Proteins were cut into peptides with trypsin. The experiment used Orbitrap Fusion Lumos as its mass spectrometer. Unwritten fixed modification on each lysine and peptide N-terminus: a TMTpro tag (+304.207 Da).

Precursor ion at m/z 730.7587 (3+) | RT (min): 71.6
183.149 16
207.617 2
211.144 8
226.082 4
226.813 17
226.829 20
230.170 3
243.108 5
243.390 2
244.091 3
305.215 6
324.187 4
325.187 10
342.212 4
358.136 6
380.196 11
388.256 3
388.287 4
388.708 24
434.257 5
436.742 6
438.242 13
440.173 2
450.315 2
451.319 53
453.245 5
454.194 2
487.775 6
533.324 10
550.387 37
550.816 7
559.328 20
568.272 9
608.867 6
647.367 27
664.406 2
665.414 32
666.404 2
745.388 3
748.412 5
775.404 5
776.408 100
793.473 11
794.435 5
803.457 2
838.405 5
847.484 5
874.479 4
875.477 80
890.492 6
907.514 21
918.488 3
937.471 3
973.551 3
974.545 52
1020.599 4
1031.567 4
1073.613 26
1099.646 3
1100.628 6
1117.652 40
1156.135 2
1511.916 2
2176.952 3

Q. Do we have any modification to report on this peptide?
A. The answer is yes: formylation on T1.

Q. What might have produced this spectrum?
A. T[Formyl]VNEVVVPINQDVK
Confidence: fairly confident, 90%

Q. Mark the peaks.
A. 451.319 y(1) | 550.387 y(2) | 665.414 y(3) | 793.473 y(4) | 907.514 y(5) | 1020.599 y(6) | 1117.652 y(7) | 559.328 y(7)(2+) | 608.867 y(8)(2+) | 434.257 b(1) | 533.324 b(2) | 647.367 b(3) | 776.408 b(4) | 875.477 b(5) | 974.545 b(6) | 1073.613 b(7) | 890.492 y(5)-17 | 1099.646 y(7)-18 | 1100.628 y(7)-17 | 550.816 y(7)-17(2+) | 748.412 a(4) | 847.484 a(5) | 183.149 internal-PI-28 | 211.144 internal-PI | 226.082 internal-NE-18 | 243.108 internal-NQ | 244.091 internal-NE | 325.187 internal-PIN | 358.136 internal-NQD | 453.245 internal-PINQ | 568.272 internal-PINQD | 305.215 intact tag

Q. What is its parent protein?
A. Cytochrome c oxidase subunit 2 (ctaC, Q6MR15), residues 126 to 139.

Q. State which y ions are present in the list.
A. y1, y2, y3, y4, y5, y6, y7 and y8.

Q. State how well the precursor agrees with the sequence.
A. Error -0.5 ppm vs. calculated m/z 730.7590.

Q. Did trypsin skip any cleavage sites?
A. Zero.